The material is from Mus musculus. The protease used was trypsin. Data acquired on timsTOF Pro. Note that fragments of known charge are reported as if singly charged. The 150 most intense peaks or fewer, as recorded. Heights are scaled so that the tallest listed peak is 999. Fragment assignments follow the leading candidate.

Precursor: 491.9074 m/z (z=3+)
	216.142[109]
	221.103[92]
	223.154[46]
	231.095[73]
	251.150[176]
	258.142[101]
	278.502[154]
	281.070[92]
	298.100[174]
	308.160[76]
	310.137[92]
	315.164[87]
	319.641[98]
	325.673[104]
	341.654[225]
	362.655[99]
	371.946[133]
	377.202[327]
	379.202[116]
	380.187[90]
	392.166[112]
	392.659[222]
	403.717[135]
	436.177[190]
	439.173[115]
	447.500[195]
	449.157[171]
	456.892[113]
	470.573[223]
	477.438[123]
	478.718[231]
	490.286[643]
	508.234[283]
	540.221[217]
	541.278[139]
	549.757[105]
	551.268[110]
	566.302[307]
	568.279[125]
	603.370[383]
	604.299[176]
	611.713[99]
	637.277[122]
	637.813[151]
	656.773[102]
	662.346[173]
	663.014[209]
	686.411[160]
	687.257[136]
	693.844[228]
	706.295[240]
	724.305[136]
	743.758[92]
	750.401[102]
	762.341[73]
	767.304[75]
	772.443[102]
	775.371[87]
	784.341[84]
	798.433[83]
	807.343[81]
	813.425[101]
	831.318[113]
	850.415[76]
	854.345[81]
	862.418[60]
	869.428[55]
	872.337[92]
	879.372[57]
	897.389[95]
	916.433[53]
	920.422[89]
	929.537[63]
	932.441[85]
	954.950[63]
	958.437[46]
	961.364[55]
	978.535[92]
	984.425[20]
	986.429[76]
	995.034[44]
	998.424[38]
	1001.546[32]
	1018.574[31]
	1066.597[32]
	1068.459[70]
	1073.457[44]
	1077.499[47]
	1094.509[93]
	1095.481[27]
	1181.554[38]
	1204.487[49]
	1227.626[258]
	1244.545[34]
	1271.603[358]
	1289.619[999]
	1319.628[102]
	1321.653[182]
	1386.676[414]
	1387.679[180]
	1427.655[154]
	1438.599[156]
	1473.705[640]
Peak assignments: {"258.142": "y2-18", "362.655": "b6(2+)", "377.202": "y3", "436.177": "b7(2+)", "470.573": "parent-64(3+)", "490.286": "y4", "508.234": "int. PC[+57.0215]HI", "540.221": "int. C[+57.0215]HIE", "603.370": "y5", "637.277": "int. PC[+57.0215]HIE", "686.411": "y6-64", "693.844": "y11(2+)", "706.295": "b6-18", "724.305": "b6", "750.401": "y6", "807.343": "b7-64", "862.418": "y7-17", "920.422": "b8-64", "984.425": "b8", "1271.603": "y10-18", "1289.619": "y10", "1386.676": "y11", "1387.679": "y11 M+1", "1473.705": "parent"}
Peptide call: SPC[+57.0215]HIEM[+15.9949]ILTEK [99%]
Molecular formula: C62H104N16O21S2 | Theoretical neutral mass: 1472.7003 Da | Observed mass: 1472.700 Da